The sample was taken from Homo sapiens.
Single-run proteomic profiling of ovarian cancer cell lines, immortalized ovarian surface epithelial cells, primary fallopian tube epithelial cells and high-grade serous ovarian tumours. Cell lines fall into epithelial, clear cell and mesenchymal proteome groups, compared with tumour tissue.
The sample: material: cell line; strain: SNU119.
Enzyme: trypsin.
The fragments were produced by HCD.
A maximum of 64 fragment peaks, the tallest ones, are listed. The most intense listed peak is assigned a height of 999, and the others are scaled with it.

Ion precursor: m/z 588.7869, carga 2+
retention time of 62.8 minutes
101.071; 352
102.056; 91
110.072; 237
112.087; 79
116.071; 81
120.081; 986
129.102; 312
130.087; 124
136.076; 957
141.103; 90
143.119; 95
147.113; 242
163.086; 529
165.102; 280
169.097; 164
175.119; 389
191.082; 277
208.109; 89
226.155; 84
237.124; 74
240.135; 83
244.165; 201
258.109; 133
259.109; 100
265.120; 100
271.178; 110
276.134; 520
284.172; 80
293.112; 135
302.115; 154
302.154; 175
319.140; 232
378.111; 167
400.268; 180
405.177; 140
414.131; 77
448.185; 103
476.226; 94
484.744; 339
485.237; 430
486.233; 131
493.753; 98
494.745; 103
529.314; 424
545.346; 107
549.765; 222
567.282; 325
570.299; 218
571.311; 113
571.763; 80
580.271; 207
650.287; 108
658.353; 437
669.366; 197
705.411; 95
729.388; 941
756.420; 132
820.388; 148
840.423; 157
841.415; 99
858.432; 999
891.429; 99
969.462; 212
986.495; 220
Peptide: (+43.01)-FQEAEERPK (99%)
Molecular formula: C50H77N15O18
Calculated mass: 1175.5571 Da
Error: +1.8 ppm
Matched intensity: 58%
From protein: Heat shock protein 105 kDa (HSPH1, Q92598)
Protein's organism: Homo sapiens
Interpreted peaks: 101.071 [immonium Q], 102.056 [immonium E], 112.087 [immonium R-NH3], 120.081 [immonium F], 129.102 [y1-H2O], 130.087 [y1-NH3], 147.113 [y1], 163.086 [a1], 191.082 [b1], 226.155 [y2-H2O], 244.165 [y2], 258.109 [internal QE], 302.115 [b2-NH3], 319.140 [b2], 400.268 [y3], 448.185 [b3], 484.744 [y8-H2O++], 485.237 [y8-NH3++], 486.233 [internal AEER], 493.753 [y8++], 529.314 [y4], 580.271 [precursor-NH3++], 658.353 [y5], 729.388 [y6], 840.423 [y7-H2O], 858.432 [y7], 969.462 [y8-NH3], 986.495 [y8]